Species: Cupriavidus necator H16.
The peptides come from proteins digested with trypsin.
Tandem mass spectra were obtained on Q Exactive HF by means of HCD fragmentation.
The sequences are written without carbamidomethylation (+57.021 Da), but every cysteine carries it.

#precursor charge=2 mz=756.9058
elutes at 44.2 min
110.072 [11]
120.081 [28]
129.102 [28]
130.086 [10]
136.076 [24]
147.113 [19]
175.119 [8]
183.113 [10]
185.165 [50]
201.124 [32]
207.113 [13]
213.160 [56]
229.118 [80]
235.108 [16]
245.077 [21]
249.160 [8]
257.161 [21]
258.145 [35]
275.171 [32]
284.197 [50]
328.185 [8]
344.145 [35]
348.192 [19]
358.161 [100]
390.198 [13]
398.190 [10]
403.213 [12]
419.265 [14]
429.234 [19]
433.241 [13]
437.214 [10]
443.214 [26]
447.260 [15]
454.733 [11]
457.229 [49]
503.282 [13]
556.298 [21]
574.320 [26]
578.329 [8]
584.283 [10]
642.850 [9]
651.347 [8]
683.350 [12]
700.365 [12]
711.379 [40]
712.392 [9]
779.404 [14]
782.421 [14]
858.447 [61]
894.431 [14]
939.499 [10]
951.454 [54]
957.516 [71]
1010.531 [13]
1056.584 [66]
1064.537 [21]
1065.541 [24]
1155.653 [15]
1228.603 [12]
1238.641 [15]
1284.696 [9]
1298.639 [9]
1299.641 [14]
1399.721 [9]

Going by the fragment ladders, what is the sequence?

A neutral mass of 1511.797 Da follows from the precursor at m/z 756.9058 with charge 2+.

y series, read from the C-terminus, starting from water plus a proton (19.018):
y1 147.113: +128.095 = K
y2 275.171: +128.058 = Q
y3 390.198: +115.027 = D
y4 503.282: +113.084 = L/I
y5 574.320: +71.038 = A
y6 711.379: +137.059 = H
y7 858.447: +147.068 = F
y8 957.516: +99.069 = V
y9 1056.584: +99.068 = V
y10 1155.653: +99.069 = V
y11 1284.696: +129.043 = E
y12 1399.721: +115.025 = D
The gap from the last y ion to the whole peptide (MH+) is 113.08, which corresponds to L/I

Reading the b ions from the N-terminus, with a proton (1.007) as the start:
b2 229.118: +228.111 = a gap that may be D + L/I, or E + V, or M + P (this step gives no order)
b3 358.161: +129.043 = E
b4 457.229: +99.068 = V
b5 556.298: +99.069 = V
b ion 939.499: +383.201 = a gap, not read here
b ion 1010.531: +71.032 = A
b ion 1238.641: +228.110 = a gap that may be D + L/I, or E + V, or M + P (this step gives no order)
Interval from the last b ion to the full peptide (MH+ less H2O): 256.15 = a gap that may be K + Q (this step gives no order)

It matches IDEVVVFHALDQK, which is 1511.798 Da by calculation. The ladders do not distinguish L from I.

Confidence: 0.99
Fragment ions: immonium H at 110.072 | immonium F at 120.081 | y1-H2O at 129.102 | y1-NH3 at 130.086 | y1 at 147.113 | a2 at 201.124 | b2 at 229.118 | internal DE at 245.077 | y2-H2O at 257.161 | y2-NH3 at 258.145 | y2 at 275.171 | internal EVV at 328.185 | internal DEV at 344.145 | b3 at 358.161 | y3 at 390.198 | a4 at 429.234 | internal HALD at 437.214 | internal DEVV at 443.214 | b4 at 457.229 | y4 at 503.282 | b5 at 556.298 | y5 at 574.320 | y10^2 at 578.329 | y11^2 at 642.850 | y12^2 at 700.365 | y6 at 711.379 | y7 at 858.447 | b8 at 939.499 | y8 at 957.516 | b9 at 1010.531 | y9 at 1056.584 | y10 at 1155.653 | b11 at 1238.641 | y11 at 1284.696 | y12 at 1399.721